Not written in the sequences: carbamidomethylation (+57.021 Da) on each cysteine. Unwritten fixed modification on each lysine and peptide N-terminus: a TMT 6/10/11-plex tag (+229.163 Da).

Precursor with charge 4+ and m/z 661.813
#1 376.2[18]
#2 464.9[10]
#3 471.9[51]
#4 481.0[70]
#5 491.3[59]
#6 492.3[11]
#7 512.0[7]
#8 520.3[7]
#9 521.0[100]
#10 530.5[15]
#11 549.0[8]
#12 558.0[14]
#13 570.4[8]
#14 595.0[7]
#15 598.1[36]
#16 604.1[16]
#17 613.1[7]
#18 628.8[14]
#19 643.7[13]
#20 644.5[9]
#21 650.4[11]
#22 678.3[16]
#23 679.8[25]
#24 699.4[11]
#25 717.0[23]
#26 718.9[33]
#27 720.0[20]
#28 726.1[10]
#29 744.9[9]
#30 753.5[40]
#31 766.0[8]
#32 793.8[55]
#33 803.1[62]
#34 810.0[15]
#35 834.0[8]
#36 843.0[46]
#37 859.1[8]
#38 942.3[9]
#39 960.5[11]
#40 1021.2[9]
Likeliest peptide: ASPITNDGEDEFVPS(ph)DGLDK - 0.95
Molecular formula: C105[13C]8H177N24[15N]2O44P; Calculated monoisotopic mass: 2643.2359 Da; Explained intensity: 39%; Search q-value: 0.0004; Source protein: DNA topoisomerase 2-beta (TOP2B, Q02880); Neutral mass: 2643.223 Da; Order taken from the database: A1-T5, N6-D7, G8-E9, D10-E11, P14-G17
Assignments: y1+ = 376.2, y2+ = 491.3, y11++ = 766.0, y13++ = 859.1, b5+ = 699.4, b11++ = 679.8, b12++ = 753.5, b13++ = 803.1, b17++ = 1021.2, y9-H3PO4++ = 595.0, y11-H3PO4++ = 717.0, y13-H3PO4++ = 810.0, b13-H2O++ = 793.8, y8++ or a4+ = 570.4, y2+ M+1 = 492.3

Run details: Species sampled: Homo sapiens. Proteins were digested with trypsin. Fragmentation was carried out by CID, with Orbitrap Fusion Lumos as the instrument. Low-resolution MS/MS; allow 0.5 m/z on fragment masses.